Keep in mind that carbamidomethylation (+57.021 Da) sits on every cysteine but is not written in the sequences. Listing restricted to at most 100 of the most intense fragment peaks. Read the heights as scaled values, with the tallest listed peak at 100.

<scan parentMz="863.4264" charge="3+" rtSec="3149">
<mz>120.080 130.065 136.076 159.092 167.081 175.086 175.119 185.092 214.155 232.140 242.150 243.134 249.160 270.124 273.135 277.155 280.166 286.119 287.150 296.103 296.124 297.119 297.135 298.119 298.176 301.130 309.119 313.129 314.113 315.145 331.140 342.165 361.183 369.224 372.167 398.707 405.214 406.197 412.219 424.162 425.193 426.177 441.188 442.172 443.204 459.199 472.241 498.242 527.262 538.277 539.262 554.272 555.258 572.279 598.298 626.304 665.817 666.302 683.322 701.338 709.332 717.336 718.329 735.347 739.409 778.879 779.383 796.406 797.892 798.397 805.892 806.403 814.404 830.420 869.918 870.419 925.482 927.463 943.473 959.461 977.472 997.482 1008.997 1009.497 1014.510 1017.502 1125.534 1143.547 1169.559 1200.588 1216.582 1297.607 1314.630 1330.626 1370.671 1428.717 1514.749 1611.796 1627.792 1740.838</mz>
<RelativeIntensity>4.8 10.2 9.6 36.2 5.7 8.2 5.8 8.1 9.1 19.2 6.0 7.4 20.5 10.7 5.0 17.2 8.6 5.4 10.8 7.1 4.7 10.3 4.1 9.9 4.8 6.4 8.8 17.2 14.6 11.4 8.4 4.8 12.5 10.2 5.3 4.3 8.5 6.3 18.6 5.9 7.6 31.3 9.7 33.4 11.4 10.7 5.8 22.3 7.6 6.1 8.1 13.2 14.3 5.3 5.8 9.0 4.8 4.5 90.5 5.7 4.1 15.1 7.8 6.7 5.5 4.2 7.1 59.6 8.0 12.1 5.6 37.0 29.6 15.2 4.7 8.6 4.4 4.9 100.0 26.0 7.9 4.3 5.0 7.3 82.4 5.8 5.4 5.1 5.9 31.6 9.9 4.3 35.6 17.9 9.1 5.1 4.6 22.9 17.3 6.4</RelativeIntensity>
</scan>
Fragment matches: 175.12 = y_1; 232.14 = y_2; 361.18 = y_3; 498.24 = y_4; 626.30 = y_5; 683.32 = y_6; 342.17 = y_6++; 796.41 = y_7; 398.71 = y_7++; 943.47 = y_8; 472.24 = y_8++; 1014.51 = y_9; 1200.59 = y_10; 1314.63 = y_11; 1514.75 = y_13; 1611.80 = y_14; 806.40 = y_14++; 1740.84 = y_15; 927.46 = y_16++; 1009.00 = y_17++; 331.14 = b_2; 459.20 = b_3; 572.28 = b_4; 735.35 = b_5; 977.47 = b_7; 779.38 = y_7-NH3; 997.48 = y_9-NH3; 1297.61 = y_11-NH3; 797.89 = y_14-NH3++; 313.13 = b_2-H2O; 314.11 = b_2-NH3; 441.19 = b_3-H2O; 442.17 = b_3-NH3; 554.27 = b_4-H2O; 555.26 = b_4-NH3; 717.34 = b_5-H2O; 830.42 = b_6-H2O; 959.46 = b_7-H2O; 1143.55 = b_9-H2O; 1370.67 = b_11-H2O; 1627.79 = b_13-H2O; 167.08 = internal-PS-H2O; 185.09 = internal-PS; 214.16 = internal-QI-CO; 242.15 = internal-QI; 243.13 = internal-IE; 249.16 = internal-IY-CO; 273.14 = internal-NW-CO; 277.16 = internal-IY; 280.17 = internal-PSI-H2O; 298.18 = internal-PSI; 301.13 = internal-NW; 372.17 = internal-NWA; 405.21 = internal-QIY; 406.20 = internal-YIE; 412.22 = internal-PSIN; 598.30 = internal-PSINW; 120.08 = imm. F; 136.08 = imm. Y; 159.09 = imm. W; 798.40 = y_14-NH3++ isotope; 1009.50 = y_17++ isotope
Best candidate: QW(ox)QIYIEPSINWAFLGQHEGR
Match probability: 70%
Other contenders: none close

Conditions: Sample organism: Prevotella intermedia ATCC 25611 = DSM 20706. Sample details: strain: ATCC 25611. The proteins were cleaved with trypsin. The instrument used was Orbitrap Fusion Lumos.